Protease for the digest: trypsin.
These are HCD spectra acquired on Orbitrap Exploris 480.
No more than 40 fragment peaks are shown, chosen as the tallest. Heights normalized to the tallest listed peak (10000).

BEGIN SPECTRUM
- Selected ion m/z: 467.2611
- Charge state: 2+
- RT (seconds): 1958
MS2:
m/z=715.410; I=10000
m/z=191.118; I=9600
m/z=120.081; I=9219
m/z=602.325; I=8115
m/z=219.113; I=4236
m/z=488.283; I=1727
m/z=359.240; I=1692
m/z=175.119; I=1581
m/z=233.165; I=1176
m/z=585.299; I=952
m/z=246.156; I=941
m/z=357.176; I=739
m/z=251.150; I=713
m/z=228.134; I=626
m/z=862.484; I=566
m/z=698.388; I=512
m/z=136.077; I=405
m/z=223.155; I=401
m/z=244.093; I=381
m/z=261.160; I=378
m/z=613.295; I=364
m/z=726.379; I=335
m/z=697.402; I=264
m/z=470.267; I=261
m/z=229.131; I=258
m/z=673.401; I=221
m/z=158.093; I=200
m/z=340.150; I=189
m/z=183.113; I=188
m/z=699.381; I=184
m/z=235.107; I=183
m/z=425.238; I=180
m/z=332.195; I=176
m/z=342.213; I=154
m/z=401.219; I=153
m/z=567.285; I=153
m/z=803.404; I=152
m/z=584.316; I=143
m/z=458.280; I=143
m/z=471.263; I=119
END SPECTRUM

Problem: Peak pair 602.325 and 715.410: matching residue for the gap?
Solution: Gap 113.085: leucine or isoleucine (L/I), residue mass 113.084.

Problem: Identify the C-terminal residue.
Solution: It is arginine (R).

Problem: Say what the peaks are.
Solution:
m/z 175.119: y1 +R
m/z 246.156: y2 +A
m/z 359.240: y3 +L
m/z 488.283: y4 +E
m/z 602.325: y5 +N
m/z 715.410: y6 +L
m/z 862.484: y7 +F
m/z 219.113: b2 +AF
m/z 332.195: b3 +L
m/z 158.093: y1-NH3
m/z 229.131: y2-NH3
m/z 342.213: y3-NH3
m/z 470.267: y4-H2O
m/z 584.316: y5-H2O
m/z 585.299: y5-NH3
m/z 697.402: y6-H2O
m/z 698.388: y6-NH3
m/z 191.118: a2
m/z 228.134: int LN
m/z 233.165: int FL-CO
m/z 244.093: int NE
m/z 261.160: int FL
m/z 357.176: int LNE
m/z 120.081: Imm-F

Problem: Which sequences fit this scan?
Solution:
#1 AFLNELAR | 99%

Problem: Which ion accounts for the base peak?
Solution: m/z 715.410 corresponds to y6, i.e. the last 6 residues (LNELAR), charge 1+.